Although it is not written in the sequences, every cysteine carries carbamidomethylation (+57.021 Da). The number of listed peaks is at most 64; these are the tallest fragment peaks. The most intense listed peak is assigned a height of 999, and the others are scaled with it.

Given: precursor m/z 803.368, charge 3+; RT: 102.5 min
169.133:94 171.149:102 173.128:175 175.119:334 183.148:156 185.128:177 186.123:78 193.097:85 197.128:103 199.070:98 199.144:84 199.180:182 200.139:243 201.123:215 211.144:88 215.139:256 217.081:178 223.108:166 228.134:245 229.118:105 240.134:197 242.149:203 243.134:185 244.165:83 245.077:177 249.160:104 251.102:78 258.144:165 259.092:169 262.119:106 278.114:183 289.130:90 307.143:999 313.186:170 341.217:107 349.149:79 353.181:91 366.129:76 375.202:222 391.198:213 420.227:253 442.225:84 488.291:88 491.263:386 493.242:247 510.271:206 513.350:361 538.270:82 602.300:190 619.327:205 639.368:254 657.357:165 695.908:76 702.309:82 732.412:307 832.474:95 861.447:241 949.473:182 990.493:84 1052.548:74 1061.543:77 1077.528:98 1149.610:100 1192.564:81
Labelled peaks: y2 at 307.143, y4 at 491.263, y6 at 732.412, y3 at 420.227, y7 at 861.447, GGFL internal at 375.202, a5 at 510.271, y5 at 619.327, y5-NH3 at 602.300, b3 at 278.114, LQA internal at 313.186, GGF internal at 262.119, y9 at 1077.528, a2 at 193.097, y8 at 990.493, b5 at 538.270, y10 at 1192.564, SYD internal at 366.129
Match: YGGFLLASYDEDSEELQAICK
Confidence in the match: firm
Modifications: only the fixed ones | Chemical formula: C106H158N24O38S | Share of listed intensity explained: 37% | Bonds covered: 11 of 20 | Protein match: DNA ligase 1 (LIG1, P18858) | Position in protein: 775-795

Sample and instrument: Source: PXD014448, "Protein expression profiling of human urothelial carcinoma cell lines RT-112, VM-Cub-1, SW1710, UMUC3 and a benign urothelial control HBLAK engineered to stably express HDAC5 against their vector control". The material is from Homo sapiens. Sample details: strain: UM-UC-3; material: cultured cells; genotype: empty vector control; health: urothelial carcinoma; medium: DMEM GlutaMAX with 10% fetal calf serum. Digest: trypsin. The spectra come from Q Exactive, and fragmentation was by HCD.